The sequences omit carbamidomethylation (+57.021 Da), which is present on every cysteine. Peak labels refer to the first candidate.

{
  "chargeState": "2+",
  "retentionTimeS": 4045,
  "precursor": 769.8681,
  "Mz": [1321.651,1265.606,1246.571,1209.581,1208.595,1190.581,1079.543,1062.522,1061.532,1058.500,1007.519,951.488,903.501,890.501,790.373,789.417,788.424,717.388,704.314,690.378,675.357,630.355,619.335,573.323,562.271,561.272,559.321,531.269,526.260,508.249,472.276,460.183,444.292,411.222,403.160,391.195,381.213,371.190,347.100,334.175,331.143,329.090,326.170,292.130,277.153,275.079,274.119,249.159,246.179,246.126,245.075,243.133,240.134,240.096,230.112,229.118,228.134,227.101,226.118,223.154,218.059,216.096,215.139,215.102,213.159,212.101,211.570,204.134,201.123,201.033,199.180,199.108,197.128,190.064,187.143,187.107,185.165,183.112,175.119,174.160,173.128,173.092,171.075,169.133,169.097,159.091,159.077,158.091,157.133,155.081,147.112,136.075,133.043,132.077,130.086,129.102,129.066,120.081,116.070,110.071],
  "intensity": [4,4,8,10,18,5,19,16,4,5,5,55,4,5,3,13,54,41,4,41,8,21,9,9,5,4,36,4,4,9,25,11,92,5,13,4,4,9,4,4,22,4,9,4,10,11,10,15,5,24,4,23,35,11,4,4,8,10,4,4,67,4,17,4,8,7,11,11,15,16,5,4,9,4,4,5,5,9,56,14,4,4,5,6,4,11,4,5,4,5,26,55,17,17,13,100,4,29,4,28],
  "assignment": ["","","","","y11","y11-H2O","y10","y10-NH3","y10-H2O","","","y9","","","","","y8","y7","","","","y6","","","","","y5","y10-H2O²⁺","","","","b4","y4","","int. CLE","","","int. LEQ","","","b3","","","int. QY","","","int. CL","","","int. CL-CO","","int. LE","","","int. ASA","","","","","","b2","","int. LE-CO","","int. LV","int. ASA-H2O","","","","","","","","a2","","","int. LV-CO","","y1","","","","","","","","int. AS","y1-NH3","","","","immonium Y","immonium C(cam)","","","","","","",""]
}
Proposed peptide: GCLEQYASAN(+0.98)GLVR
Chance of being right: 99%
Runners-up: none in contention
Modifications: deamidation on N10
Chemical formula: C64H103N19O23S
Mass error: +1.4 ppm
Matched intensity: 51%
Backbone bonds with an ion: 10 of 13
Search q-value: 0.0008
Measured neutral mass: 1537.722 Da
Order taken from the database: G1-C2, G11-V13

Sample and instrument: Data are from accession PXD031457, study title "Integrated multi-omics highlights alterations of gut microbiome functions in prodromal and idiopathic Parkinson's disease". The sample: organism: human gut metagenome; material: feces. The protease here was trypsin. Tandem mass spectra were obtained on Q Exactive HF.